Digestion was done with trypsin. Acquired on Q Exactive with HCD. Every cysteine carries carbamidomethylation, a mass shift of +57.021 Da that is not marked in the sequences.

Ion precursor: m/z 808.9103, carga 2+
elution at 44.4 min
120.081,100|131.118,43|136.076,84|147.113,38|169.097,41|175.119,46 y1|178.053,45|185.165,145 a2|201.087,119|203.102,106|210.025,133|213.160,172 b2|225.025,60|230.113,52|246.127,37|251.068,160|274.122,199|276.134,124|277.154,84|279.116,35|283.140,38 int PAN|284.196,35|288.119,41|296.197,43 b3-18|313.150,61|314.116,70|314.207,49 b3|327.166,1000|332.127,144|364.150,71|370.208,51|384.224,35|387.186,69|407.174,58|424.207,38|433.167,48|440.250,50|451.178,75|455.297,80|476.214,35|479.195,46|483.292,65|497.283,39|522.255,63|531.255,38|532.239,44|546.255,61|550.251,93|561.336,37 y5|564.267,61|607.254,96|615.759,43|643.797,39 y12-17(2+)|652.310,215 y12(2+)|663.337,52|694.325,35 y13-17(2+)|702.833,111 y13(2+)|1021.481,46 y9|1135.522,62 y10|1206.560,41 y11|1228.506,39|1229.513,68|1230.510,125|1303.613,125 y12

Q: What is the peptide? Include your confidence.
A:
  VITPANSEEDLSVSR [99%]

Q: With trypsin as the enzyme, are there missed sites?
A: No missed cleavages.